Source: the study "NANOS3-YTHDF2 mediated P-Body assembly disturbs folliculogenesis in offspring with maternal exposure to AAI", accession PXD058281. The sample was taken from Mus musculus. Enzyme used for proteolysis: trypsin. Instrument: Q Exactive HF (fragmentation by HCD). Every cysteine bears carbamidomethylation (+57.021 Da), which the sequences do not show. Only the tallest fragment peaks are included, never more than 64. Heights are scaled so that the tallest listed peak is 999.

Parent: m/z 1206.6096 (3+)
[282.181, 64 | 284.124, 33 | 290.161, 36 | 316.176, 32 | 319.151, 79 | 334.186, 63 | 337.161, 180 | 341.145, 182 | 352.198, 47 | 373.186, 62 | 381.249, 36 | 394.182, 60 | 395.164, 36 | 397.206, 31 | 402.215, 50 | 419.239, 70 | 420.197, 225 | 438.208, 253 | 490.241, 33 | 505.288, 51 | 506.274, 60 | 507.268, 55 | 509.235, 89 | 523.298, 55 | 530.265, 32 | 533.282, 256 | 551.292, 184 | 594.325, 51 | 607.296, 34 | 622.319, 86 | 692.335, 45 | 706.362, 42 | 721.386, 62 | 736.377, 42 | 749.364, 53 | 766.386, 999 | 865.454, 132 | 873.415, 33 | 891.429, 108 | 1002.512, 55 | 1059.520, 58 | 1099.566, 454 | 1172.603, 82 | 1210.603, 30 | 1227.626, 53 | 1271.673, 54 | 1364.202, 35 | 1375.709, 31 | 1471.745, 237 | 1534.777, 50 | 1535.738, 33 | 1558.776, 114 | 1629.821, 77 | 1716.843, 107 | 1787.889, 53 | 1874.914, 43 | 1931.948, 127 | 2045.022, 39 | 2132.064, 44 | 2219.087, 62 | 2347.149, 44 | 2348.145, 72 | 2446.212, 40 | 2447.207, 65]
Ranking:
* AQHTLPQDPAIVQSSLGSASASPFQPHVPYSPFR, secure
Mods: none
Formula: C163H245N45O49
Mass error: +0.2 ppm
Explained intensity: 91%
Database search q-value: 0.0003
Residues whose order the peaks leave open: A1-H3, P6-D8, P9-A10, P23-F24, P29-Y30, P32-R34
Labelled peaks: internal PAI (282.181), internal DPA (284.124), b3-H2O (319.151), internal PHV (334.186), b3 (337.161), internal PQD (341.145), internal HTL (352.198), internal PFQ (373.186), internal PAIV (381.249), internal DPAI (397.206), y3-NH3 (402.215), y3 (419.239), b4-H2O (420.197), b4 (438.208), y4 (506.274), internal PQDPA (509.235), a5 (523.298), b10 2+ (530.265), b5-H2O (533.282), b5 (551.292), internal PFQPH (607.296), internal PQDPAI (622.319), internal PFQPHV (706.362), y12 2+ (736.377), y6-NH3 (749.364), y6 (766.386), y7 (865.454), b8-H2O (873.415), b8 (891.429), y8 (1002.512), b10 (1059.520), y9 (1099.566), b11 (1172.603), y10-NH3 (1210.603), y10 (1227.626), b12 (1271.673), y26 2+ (1364.202), y12 (1471.745), y13 (1558.776), y14 (1629.821), y15 (1716.843), y16 (1787.889), y17 (1874.914), y18 (1931.948), y19 (2045.022), y20 (2132.064), y21 (2219.087), y22 (2347.149), y22 13C (2348.145), y23 (2446.212), y23 13C (2447.207)